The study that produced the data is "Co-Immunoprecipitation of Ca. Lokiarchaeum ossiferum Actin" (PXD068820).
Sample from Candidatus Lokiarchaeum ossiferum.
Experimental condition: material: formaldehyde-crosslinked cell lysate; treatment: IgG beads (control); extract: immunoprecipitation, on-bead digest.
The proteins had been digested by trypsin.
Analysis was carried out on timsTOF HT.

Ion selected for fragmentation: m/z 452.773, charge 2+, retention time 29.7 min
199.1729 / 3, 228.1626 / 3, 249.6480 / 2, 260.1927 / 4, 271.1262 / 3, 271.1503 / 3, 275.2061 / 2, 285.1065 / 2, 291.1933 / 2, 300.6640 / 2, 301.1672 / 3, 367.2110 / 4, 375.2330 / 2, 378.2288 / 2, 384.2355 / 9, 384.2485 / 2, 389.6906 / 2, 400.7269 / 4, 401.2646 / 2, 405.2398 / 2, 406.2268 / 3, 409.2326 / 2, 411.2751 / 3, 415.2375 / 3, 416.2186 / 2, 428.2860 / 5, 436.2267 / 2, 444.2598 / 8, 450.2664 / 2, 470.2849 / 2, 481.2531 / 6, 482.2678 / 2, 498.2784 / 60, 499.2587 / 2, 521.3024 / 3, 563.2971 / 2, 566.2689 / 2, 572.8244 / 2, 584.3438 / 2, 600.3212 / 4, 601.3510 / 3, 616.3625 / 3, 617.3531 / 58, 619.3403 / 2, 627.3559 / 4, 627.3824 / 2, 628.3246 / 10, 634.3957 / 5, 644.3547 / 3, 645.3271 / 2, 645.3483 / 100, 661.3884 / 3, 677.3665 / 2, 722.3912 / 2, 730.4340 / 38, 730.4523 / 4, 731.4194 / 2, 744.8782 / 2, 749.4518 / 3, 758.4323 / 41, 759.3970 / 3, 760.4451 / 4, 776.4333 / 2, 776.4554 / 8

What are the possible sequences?
NRLNFLK
ID confidence: 0.98

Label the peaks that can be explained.
260.1927 y2, 271.1503 b2, 367.2110 b3-NH3, 384.2355 b3, 444.2598 prec-NH3^2+, 470.2849 a4, 481.2531 b4-NH3, 498.2784 b4, 521.3024 y4, 617.3531 a5, 628.3246 b5-NH3, 634.3957 y5, 645.3483 b5, 730.4340 a6, 758.4323 b6

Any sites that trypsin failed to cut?
1 missed, following R2.